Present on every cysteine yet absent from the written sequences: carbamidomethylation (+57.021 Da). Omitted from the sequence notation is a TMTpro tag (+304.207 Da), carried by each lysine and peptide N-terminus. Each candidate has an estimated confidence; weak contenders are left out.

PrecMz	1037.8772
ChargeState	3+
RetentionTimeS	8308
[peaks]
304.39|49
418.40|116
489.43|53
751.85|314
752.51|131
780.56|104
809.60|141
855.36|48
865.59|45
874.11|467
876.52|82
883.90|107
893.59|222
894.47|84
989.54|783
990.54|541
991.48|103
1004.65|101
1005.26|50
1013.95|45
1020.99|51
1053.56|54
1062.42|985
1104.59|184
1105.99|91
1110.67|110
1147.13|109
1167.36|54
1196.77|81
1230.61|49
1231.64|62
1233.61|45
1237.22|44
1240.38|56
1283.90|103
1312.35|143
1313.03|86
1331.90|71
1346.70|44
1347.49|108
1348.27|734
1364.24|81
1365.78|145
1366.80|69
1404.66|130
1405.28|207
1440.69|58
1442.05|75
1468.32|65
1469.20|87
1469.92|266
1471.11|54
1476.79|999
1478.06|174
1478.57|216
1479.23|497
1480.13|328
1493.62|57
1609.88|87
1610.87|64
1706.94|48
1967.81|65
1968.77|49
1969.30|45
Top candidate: IAGSFLPFLDEDRLEDLGVSSLEER
P(correct): 0.99
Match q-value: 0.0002 | From protein: Deoxynucleoside triphosphate triphosphohydrolase SAMHD1 (Samhd1, Q60710) | Residues: 105-129
Assigned peaks:
* 418.40 = b1
* 489.43 = b2
* 751.85 = y13++
* 780.56 = b5
* 809.60 = y14++
* 874.11 = y15++
* 876.52 = y8
* 883.90 = b13++
* 893.59 = b6
* 894.47 = b6 isotope
* 989.54 = y9
* 1004.65 = b15++
* 1062.42 = b16++
* 1104.59 = y10
* 1147.13 = b18++
* 1196.77 = b19++
* 1233.61 = y11
* 1283.90 = y22++ or b21++
* 1312.35 = y23++
* 1346.70 = y12
* 1347.49 = y24++
* 1365.78 = b10
* 1366.80 = b10 isotope
* 1404.66 = b23++
* 1469.20 = b24++
* 1476.79 = b11-H2O
* 1609.88 = b12
* 1610.87 = b12 isotope

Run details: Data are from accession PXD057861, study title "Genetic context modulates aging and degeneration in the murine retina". Origin (species): Mus musculus. Experimental condition: material: retina; mixed conditions: nine mouse strains at 4, 12 and 18 months, both sexes, plus pooled carrier channel. Digestion was done with trypsin. The measurements used Orbitrap Eclipse as the mass spectrometer and CID for fragmentation. Low-resolution MS/MS; allow 0.5 m/z on fragment masses.